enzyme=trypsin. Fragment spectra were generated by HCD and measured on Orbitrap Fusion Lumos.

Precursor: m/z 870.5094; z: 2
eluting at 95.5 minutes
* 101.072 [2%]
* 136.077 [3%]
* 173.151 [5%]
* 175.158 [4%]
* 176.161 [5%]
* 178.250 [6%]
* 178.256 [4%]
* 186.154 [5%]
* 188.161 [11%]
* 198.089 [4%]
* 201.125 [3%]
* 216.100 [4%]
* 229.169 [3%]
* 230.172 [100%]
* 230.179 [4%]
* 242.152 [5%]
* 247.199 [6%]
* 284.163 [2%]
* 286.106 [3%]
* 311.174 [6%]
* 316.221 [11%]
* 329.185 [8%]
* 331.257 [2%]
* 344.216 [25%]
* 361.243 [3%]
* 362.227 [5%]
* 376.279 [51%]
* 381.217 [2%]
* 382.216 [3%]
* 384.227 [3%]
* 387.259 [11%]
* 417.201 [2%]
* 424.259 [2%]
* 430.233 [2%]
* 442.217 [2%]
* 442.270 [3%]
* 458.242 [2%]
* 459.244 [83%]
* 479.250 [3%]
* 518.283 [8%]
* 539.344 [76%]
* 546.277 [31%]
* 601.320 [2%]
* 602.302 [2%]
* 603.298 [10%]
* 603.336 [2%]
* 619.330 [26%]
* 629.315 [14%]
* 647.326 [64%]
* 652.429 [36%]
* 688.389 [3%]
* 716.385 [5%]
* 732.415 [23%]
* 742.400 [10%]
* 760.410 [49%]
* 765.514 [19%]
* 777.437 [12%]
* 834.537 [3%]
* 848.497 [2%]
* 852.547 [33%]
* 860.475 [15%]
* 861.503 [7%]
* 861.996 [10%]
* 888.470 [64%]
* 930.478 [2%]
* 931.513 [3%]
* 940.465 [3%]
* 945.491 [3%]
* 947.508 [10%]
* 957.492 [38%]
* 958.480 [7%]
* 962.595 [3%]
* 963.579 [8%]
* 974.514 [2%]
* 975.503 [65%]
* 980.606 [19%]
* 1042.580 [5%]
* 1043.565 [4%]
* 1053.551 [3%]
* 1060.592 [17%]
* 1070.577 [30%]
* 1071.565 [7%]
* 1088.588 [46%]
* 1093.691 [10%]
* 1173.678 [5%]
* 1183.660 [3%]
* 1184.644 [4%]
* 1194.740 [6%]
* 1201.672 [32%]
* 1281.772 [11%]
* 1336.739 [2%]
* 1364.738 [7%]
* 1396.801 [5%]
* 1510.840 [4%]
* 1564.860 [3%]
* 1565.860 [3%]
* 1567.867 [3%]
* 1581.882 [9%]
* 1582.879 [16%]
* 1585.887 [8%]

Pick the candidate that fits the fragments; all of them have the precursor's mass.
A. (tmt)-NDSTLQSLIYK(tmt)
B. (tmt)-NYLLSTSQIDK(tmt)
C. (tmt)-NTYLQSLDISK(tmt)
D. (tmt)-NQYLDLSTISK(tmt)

The answer is A.

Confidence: high
Assigned peaks:
- imm Q, 101.072
- imm Y, 136.077
- int. QS-H2O, 198.089
- int. SL, 201.125
- int. QS, 216.100
- intact tag, 230.172
- int. LQ, 242.152
- int. LQS-H2O, 311.174
- a1, 316.221
- int. LQS, 329.185
- b1, 344.216
- y1, 376.279
- int. DSTL, 417.201
- int. STLQ, 430.233
- b2-NH3, 442.217
- int. LQSL, 442.270
- b2, 459.244
- a3, 518.283
- y2, 539.344
- b3, 546.277
- a4, 619.330
- b4-H2O, 629.315
- b4, 647.326
- y3, 652.429
- a5, 732.415
- b5-H2O, 742.400
- b5, 760.410
- y4, 765.514
- y5-H2O, 834.537
- y5, 852.547
- a6, 860.475
- precursor-H2O^2, 861.503
- precursor-NH3^2, 861.996
- b6, 888.470
- a7, 947.508
- b7-H2O, 957.492
- b7-NH3, 958.480
- y6-H2O, 962.595
- y6-NH3, 963.579
- b7, 975.503
- y6, 980.606
- a8, 1060.592
- b8-H2O, 1070.577
- b8-NH3, 1071.565
- b8, 1088.588
- y7, 1093.691
- a9, 1173.678
- b9-H2O, 1183.660
- b9-NH3, 1184.644
- y8, 1194.740
- b9, 1201.672
- y9, 1281.772
- a10, 1336.739
- b10, 1364.738
- y10, 1396.801